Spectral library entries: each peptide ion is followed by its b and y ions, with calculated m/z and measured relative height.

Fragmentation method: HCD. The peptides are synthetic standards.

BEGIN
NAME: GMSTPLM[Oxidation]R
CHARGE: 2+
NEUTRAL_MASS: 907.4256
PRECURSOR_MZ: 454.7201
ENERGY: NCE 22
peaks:
175.119=40 [y1]
189.069=410 [b2]
266.649=350 [y4++]
276.101=110 [b3]
317.173=60 [y5++]
322.154=10 [y2]
360.689=130 [y6++]
377.149=50 [b4]
426.209=60 [y7++]
435.238=30 [y3]
532.291=999 [y4]
633.339=240 [y5]
720.371=959 [y6]
END

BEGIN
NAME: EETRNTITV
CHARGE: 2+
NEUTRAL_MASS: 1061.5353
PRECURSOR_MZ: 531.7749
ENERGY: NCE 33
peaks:
118.086=230 [y1]
219.134=999 [y2]
259.092=40 [b2]
366.170=100 [b6++]
473.235=100 [b8++]
516.241=50 [b4]
630.284=60 [b5]
731.332=759 [b6]
804.457=140 [y7]
844.416=699 [b7]
945.464=170 [b8]
END

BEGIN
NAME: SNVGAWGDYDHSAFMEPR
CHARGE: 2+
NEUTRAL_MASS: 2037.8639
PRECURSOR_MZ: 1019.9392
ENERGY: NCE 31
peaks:
175.119=100 [y1]
202.082=619 [b2]
272.172=999 [y2]
301.151=90 [b3]
358.172=190 [b4]
401.214=200 [y3]
429.209=200 [b5]
532.255=110 [y4]
615.289=80 [b6]
626.774=80 [y10++]
672.310=40 [b7]
679.323=190 [y5]
684.288=60 [y11++]
712.799=160 [y12++]
750.360=210 [y6]
805.838=410 [y13++]
837.392=380 [y7]
841.357=100 [y14++]
869.868=280 [y15++]
919.402=140 [y16++]
974.451=689 [y8]
976.423=20 [y17++]
1089.478=220 [y9]
1202.486=50 [b11]
1252.542=300 [y10]
1289.518=40 [b12]
1360.555=40 [b13]
1367.568=170 [y11]
1424.590=759 [y12]
1507.624=50 [b14]
1610.669=360 [y13]
1681.706=60 [y14]
1738.728=170 [y15]
1767.707=60 [b16]
END

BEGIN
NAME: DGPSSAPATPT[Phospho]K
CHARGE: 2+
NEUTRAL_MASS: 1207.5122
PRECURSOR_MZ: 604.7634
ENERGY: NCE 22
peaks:
147.113=60 [y1]
270.108=60 [b3]
357.140=80 [b4]
425.180=310 [y3]
444.173=120 [b5]
515.210=320 [b6]
518.739=799 [y10++]
526.227=70 [y4]
547.250=180 [y11++]
694.317=999 [y6]
765.354=370 [y7]
784.347=200 [b9]
852.386=310 [y8]
939.418=140 [y9]
END

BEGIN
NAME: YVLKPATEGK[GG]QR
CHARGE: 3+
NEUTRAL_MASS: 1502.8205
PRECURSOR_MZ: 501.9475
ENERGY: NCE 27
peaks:
175.119=30 [y1]
263.139=360 [b2]
273.161=50 [y3++]
301.672=60 [y4++]
303.178=100 [y2]
366.193=20 [y5++]
376.223=30 [b3]
416.717=20 [y6++]
500.762=699 [y8++]
545.315=80 [y3]
564.810=250 [y9++]
602.337=320 [y4]
621.352=999 [y10++]
670.886=260 [y11++]
672.408=50 [b6]
731.379=140 [y5]
773.456=70 [b7]
832.427=80 [y6]
902.498=30 [b8]
903.464=30 [y7]
1000.517=579 [y8]
END

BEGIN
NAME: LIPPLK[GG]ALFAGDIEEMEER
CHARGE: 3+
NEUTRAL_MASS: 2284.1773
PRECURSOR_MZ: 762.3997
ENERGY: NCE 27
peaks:
175.119=50 [y1]
227.175=210 [b2]
304.162=60 [y2]
411.669=50 [y6++]
433.204=70 [y3]
468.211=40 [y7++]
564.245=130 [y4]
589.753=30 [y10++]
693.287=230 [y5]
822.330=509 [y6]
935.414=130 [y7]
981.485=50 [y16++]
1030.012=999 [y17++]
1050.441=70 [y8]
1107.462=250 [y9]
1178.499=90 [y10]
1325.568=30 [y11]
END

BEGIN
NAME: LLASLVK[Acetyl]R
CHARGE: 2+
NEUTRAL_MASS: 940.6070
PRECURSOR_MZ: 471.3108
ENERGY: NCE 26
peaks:
175.119=10 [y1]
227.175=410 [b2]
279.192=10 [y4++]
298.213=70 [b3]
322.708=10 [y5++]
345.224=60 [y2]
358.227=30 [y6++]
385.245=40 [b4]
414.769=60 [y7++]
444.293=200 [y3]
557.377=120 [y4]
644.409=320 [y5]
715.446=999 [y6]
828.530=100 [y7]
END

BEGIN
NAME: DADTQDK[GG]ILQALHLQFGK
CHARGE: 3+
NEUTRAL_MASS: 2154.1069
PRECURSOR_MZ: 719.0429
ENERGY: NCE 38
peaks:
147.113=290 [y1]
187.071=999 [b2]
204.134=490 [y2]
240.134=20 [y4++]
302.098=659 [b3]
351.203=679 [y3]
365.206=320 [y6++]
403.146=300 [b4]
421.748=50 [y7++]
444.688=20 [b7++]
457.266=90 [y8++]
479.261=450 [y4]
521.296=80 [y9++]
531.205=70 [b5]
577.838=170 [y10++]
592.345=699 [y5]
634.380=80 [y11++]
646.231=90 [b6]
729.404=829 [y6]
755.449=70 [y12++]
812.962=70 [y13++]
842.488=380 [y7]
888.369=90 [b7]
913.525=539 [y8]
927.515=30 [y15++]
1001.453=80 [b8]
1041.584=280 [y9]
1154.668=470 [y10]
1267.752=170 [y11]
END

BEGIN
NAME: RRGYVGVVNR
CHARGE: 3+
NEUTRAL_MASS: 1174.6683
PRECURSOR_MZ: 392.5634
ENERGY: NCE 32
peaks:
157.108=100 [b2++]
175.119=480 [y1]
185.619=80 [b3++]
194.619=10 [y3++]
244.153=10 [y4++]
267.151=70 [b4++]
289.162=180 [y2]
316.685=40 [b5++]
345.196=280 [b6++]
370.231=20 [b3]
388.230=649 [y3]
394.730=509 [b7++]
444.264=190 [b8++]
487.299=220 [y4]
501.286=170 [b9++]
510.291=170 [y9++]
533.294=30 [b4]
544.320=999 [y5]
643.389=130 [y6]
689.384=100 [b6]
788.453=90 [b7]
806.452=50 [y7]
863.473=60 [y8]
887.521=10 [b8]
END

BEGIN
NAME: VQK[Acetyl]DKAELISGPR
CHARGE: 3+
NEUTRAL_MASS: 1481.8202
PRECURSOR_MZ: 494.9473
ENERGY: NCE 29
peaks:
175.119=30 [y1]
208.616=20 [y4++]
228.134=170 [b2]
265.158=50 [y5++]
272.172=30 [y2]
329.193=170 [y3]
356.703=20 [b6++]
398.240=60 [b3]
416.225=939 [y4]
421.224=100 [b7++]
477.766=110 [b8++]
485.788=60 [y9++]
513.267=30 [b4]
529.309=400 [y5]
534.308=20 [b9++]
543.301=120 [y10++]
606.335=20 [b11++]
628.354=999 [y11++]
641.362=20 [b5]
642.393=190 [y6]
654.862=10 [b12++]
692.383=260 [y12++]
712.399=40 [b6]
771.436=90 [y7]
841.441=150 [b7]
842.473=140 [y8]
954.525=200 [b8]
970.568=20 [y9]
1085.595=30 [y10]
END

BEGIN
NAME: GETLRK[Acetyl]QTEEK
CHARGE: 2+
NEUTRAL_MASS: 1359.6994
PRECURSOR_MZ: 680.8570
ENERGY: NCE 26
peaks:
147.113=400 [y1]
187.071=60 [b2]
276.155=679 [y2]
288.119=30 [b3]
405.198=120 [y3]
506.246=180 [y4]
543.283=150 [b9++]
557.304=90 [b5]
587.825=529 [y9++]
607.804=130 [b10++]
634.304=40 [y5]
727.410=40 [b6]
804.410=50 [y6]
855.468=290 [b7]
956.516=200 [b8]
1085.559=999 [b9]
1214.601=719 [b10]
END

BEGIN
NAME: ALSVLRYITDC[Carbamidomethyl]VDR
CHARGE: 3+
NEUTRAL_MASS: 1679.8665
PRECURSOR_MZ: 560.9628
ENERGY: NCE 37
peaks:
175.119=190 [y1]
185.128=130 [b2]
272.160=20 [b3]
290.146=20 [y2]
389.214=20 [y3]
549.245=230 [y4]
599.288=20 [y9++]
640.414=20 [b6]
655.830=150 [y10++]
664.272=70 [y5]
705.364=100 [y11++]
748.880=999 [y12++]
753.885=60 [b13++]
765.320=140 [y6]
803.477=20 [b7]
805.422=40 [y13++]
878.404=50 [y7]
1041.467=80 [y8]
END

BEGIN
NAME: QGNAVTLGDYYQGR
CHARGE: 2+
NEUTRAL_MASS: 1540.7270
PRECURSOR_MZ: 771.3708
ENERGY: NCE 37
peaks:
175.119=130 [y1]
186.087=230 [b2]
232.140=120 [y2]
300.130=260 [b3]
360.199=90 [y3]
371.167=180 [b4]
470.236=30 [b5]
523.262=110 [y4]
686.326=819 [y5]
801.353=100 [y6]
858.374=639 [y7]
971.458=360 [y8]
1072.506=999 [y9]
1171.574=290 [y10]
1242.611=130 [y11]
1356.654=50 [y12]
1413.676=30 [y13]
END

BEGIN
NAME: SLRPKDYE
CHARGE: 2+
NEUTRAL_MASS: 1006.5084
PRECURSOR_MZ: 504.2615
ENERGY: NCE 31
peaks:
148.060=360 [y1]
201.123=160 [b2]
311.124=529 [y2]
349.203=280 [b6++]
357.224=599 [b3]
404.203=40 [y6++]
430.735=999 [b7++]
460.745=30 [y7++]
582.372=410 [b5]
651.298=290 [y5]
697.399=979 [b6]
807.400=150 [y6]
860.462=210 [b7]
END